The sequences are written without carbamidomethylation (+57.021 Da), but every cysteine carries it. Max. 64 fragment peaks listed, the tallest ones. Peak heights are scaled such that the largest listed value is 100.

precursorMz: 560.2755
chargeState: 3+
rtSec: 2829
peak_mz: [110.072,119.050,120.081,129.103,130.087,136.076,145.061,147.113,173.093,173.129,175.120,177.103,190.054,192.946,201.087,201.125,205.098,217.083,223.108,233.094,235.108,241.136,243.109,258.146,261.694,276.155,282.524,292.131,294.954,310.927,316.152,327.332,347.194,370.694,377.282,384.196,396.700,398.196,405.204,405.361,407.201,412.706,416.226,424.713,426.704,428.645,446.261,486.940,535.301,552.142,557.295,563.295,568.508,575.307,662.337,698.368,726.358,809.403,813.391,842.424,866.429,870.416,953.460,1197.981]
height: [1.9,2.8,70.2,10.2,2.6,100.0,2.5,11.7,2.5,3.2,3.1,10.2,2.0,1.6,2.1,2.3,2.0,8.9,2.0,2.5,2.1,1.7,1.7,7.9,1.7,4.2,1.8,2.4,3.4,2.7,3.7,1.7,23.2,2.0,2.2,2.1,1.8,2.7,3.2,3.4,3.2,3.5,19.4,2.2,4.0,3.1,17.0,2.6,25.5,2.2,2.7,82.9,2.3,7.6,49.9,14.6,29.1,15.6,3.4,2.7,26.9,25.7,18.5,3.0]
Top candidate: RTTGFYSGFSEVAEK (firm)
PTMs: none
Formula: C75H111N19O25
Bonds covered: 11 of 14
Taxon: Homo sapiens
Neutral mass: 1677.805 Da
Order not shown by the fragments: R1-G4
Labelled peaks: 120.081 = Imm-F; 129.103 = y1-H2O; 130.087 = y1-NH3; 136.076 = Imm-Y; 145.061 = int. SG; 147.113 = y1; 173.093 = int. AE-CO; 177.103 = int. GF-CO; 201.087 = int. AE; 205.098 = int. GF; 217.083 = int. SE; 235.108 = int. FS; 258.146 = y2-H2O; 276.155 = y2; 292.131 = int. SGF; 316.152 = int. SEV; 347.194 = y3; 398.196 = b7-H2O++; 405.204 = y7++; 407.201 = b7++; 416.226 = b4; 424.713 = y8-H2O++; 426.704 = b8-H2O++; 446.261 = y4; 535.301 = a5; 557.295 = y5-H2O; 563.295 = b5; 575.307 = y5; 662.337 = y6; 698.368 = a6; 726.358 = b6; 809.403 = y7; 813.391 = b7; 866.429 = y8; 870.416 = b8; 953.460 = y9

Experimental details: Taxon: Homo sapiens. Which fragmentation method? HCD.